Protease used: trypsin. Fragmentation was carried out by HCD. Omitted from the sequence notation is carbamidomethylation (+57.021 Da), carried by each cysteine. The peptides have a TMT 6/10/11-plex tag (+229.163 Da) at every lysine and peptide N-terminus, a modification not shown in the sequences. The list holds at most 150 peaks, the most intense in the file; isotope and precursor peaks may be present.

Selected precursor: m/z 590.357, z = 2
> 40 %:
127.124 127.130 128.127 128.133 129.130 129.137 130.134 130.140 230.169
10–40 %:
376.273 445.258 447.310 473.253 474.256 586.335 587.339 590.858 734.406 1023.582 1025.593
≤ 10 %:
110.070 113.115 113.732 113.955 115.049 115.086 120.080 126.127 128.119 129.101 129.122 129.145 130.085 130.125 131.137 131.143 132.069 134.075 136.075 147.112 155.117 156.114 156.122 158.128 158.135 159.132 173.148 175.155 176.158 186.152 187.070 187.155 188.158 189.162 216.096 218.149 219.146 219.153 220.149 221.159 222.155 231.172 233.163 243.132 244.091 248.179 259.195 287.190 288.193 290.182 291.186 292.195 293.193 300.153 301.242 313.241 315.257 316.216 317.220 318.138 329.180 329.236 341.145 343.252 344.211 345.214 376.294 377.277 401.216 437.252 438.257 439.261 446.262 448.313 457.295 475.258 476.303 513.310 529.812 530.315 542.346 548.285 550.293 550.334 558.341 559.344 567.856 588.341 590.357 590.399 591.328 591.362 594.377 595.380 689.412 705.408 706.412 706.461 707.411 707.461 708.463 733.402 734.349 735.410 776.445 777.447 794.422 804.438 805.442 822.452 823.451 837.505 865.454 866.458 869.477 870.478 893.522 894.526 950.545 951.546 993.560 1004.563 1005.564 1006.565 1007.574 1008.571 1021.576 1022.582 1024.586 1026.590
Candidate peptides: {"GGELFAK": "very strong, 99%"}
Chemical formula: C49[13C]8H92N10[15N]2O14; Calculated monoisotopic mass: 1178.7065 Da; Observed mass: 1178.699 Da
Matched peaks: reporter at 129.130 | reporter at 128.127 | reporter at 130.140 | reporter at 129.137 | reporter at 130.134 | reporter at 128.133 | reporter at 127.130 | reporter at 127.124 | cleaved tag at 230.169 | b3 at 473.253 | b4 at 586.335 | y1 at 376.273 | a3 at 445.258 | b3 13C at 474.256 | b4 13C at 587.339 | y2 at 447.310 | b5 at 733.402 | y3 at 594.377 | a4 at 558.341 | cleaved tag 13C at 231.172 | a5 at 705.408 | y3 13C at 595.380 | b2 at 344.211 | reporter at 131.137 | reporter at 131.143 | a3 13C at 446.262 | b1 at 287.190 | a4 13C at 559.344 | y1 13C at 377.277 | y2 13C at 448.313 | imm F at 120.080 | b6 at 804.438 | a2 at 316.216 | a1 at 259.195 | prec²⁺ at 590.357 | y4 at 707.461 | b2 13C at 345.214 | y6 at 893.522 | int GEL at 300.153 | b1 13C at 288.193 | a6 at 776.445 | reporter at 129.145 | b3 13C2 at 475.258 | reporter at 126.127 | b4 13C2 at 588.341 | a2 13C at 317.220